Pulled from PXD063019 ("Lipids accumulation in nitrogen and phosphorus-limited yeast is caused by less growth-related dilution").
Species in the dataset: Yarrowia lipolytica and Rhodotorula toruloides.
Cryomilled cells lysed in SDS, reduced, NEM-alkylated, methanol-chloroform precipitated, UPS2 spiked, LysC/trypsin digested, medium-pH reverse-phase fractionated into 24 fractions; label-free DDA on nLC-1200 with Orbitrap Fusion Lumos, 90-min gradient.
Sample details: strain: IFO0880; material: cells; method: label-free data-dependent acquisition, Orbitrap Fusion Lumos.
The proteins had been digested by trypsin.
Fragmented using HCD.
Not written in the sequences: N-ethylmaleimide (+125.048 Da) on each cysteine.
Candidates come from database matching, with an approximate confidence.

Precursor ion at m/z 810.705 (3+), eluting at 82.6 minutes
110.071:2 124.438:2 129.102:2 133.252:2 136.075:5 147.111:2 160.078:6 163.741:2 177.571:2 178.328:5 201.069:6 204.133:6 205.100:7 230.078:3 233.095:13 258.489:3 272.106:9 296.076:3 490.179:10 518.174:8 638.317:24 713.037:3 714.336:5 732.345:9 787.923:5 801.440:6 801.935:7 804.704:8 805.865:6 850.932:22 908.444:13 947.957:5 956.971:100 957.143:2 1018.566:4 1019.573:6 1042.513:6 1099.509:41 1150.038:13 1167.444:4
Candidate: MTGCPN[+0.9840]GCARPWAAEIAFVGK
Assignment confidence: highly likely, 90%
PTMs: deamidation on N6
Matched intensity: 68%
Observed mass: 2429.093 Da
Order not fixed by the main ion series: G7-V19
Peak identities: 129.102 y1-H2O+ | 147.111 y1+ | 204.133 y2+ | 205.100 a2+ | 233.095 b2+ | 272.106 b3-H2O+ | 490.179 a4+ | 518.174 b4+ | 714.336 y18+++ | 804.704 prec-H2O+++ | 850.932 y15++ | 908.444 y16++ | 947.957 y17-H2O++ | 956.971 y17++ | 1099.509 y19++ | 1150.038 y20++